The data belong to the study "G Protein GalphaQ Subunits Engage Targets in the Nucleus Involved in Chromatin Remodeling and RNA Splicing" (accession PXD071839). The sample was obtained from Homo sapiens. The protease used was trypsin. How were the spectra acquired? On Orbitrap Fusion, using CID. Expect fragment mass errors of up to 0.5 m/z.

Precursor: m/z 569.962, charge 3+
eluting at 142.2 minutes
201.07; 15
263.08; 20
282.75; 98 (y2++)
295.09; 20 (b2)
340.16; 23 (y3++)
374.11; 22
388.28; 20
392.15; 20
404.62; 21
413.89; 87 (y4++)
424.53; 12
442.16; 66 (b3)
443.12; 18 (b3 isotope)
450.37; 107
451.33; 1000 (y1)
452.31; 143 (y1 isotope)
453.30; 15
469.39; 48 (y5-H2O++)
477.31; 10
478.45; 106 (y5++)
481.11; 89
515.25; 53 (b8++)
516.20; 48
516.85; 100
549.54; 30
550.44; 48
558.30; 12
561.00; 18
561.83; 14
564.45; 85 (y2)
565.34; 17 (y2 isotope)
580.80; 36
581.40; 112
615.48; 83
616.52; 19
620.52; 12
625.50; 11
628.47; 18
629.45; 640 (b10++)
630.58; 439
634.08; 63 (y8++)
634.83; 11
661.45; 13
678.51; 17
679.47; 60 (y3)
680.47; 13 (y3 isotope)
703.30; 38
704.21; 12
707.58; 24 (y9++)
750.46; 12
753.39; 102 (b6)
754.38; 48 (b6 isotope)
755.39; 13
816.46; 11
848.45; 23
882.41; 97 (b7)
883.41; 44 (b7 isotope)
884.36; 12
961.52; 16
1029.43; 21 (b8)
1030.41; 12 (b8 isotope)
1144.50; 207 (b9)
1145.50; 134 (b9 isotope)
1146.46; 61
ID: MYFPDVEFDIK(tmtpro), probability 0.99
Formula: C75[13C]7H119N13[15N]2O22S
Share of listed intensity explained: 67%
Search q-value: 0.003
Precursor neutral mass: 1706.864 Da